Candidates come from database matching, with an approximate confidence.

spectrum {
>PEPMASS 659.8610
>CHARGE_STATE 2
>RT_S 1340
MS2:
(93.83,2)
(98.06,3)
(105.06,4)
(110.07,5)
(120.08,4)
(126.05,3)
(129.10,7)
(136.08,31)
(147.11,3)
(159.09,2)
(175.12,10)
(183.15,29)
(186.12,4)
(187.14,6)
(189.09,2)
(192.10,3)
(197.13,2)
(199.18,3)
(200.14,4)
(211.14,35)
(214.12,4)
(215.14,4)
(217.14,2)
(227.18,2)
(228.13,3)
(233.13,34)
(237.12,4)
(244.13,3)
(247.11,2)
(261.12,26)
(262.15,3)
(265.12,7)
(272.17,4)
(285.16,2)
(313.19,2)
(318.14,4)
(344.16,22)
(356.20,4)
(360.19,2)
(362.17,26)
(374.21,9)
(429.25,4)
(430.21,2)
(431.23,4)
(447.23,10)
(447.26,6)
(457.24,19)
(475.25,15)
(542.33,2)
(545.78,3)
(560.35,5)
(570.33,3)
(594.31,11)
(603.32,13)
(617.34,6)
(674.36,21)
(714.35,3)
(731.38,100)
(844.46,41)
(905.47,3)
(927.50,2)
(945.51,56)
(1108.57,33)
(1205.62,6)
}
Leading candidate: LPYTIGGGIGQSR, very strong
Molecular formula: C58H95N17O18; Calculated mass: 1317.7041 Da; Error: +2.5 ppm; Bonds covered: 10 of 12; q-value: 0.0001; Measured neutral mass: 1317.707 Da; Order not shown by the fragments: G8-I9, G10-Q11
Assigned peaks:
175.12,y1
262.15,y2
447.23,y4
617.34,y6
674.36,y7
731.38,y8
844.46,y9
945.51,y10
1108.57,y11
1205.62,y12
603.32,y12^2+
211.14,b2
374.21,b3
475.25,b4
430.21,y4-NH3
714.35,y8-NH3
927.50,y10-H2O
545.78,y11-H2O^2+
594.31,y12-H2O^2+
356.20,b3-H2O
457.24,b4-H2O
570.33,b5-H2O
183.15,a2
447.26,a4
187.14,internal-TI-CO
197.13,internal-TI-H2O
215.14,internal-TI
228.13,internal-IGG
233.13,internal-PY-CO
237.12,internal-YT-CO
247.11,internal-YT-H2O
261.12,internal-PY
265.12,internal-YT
285.16,internal-IGGG
344.16,internal-PYT-H2O
362.17,internal-PYT
136.08,imm(Y)

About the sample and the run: Sample conditions: organism: SEM1b microbial consortium (Ruminiclostridium thermocellum, Coprothermobacter proteolyticus, Methanothermobacter thermautotrophicus and others); material: cells from culture; medium: spruce cellulose medium; time: 13 h. Proteolysis: trypsin. Instrument: Q Exactive (fragmentation by HCD).